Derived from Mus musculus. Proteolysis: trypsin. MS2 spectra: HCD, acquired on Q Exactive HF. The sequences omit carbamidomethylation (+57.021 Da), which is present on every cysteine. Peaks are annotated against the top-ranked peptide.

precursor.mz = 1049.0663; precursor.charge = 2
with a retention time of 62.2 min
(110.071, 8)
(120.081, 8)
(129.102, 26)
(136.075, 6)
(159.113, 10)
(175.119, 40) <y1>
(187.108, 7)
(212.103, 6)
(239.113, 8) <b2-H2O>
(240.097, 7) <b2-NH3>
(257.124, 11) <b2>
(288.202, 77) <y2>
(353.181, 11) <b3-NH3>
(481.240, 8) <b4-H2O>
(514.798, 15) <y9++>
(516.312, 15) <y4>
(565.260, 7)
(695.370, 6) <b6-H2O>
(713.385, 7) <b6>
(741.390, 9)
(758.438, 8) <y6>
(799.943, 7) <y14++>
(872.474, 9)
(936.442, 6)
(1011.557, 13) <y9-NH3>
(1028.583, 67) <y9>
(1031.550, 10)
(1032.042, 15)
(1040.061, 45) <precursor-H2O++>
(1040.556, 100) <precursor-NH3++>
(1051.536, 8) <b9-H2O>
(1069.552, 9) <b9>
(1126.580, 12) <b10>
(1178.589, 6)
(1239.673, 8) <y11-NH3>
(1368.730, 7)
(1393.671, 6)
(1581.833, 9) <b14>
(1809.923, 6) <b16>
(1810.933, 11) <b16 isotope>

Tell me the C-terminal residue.
Arginine [R].

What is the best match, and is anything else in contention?
QQLETLQLDGGRLEVELR
Match probability: 99%

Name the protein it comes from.
Keratin, type II cytoskeletal 7 (Krt7, Q9DCV7), residues 144 to 161.

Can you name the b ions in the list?
b2, b6, b9, b10, b14 and b16.

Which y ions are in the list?
y1, y2, y4, y6, y9 and y14.

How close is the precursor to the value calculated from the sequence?
Since the calculated m/z is 1049.0686, the error works out to -2.2 ppm.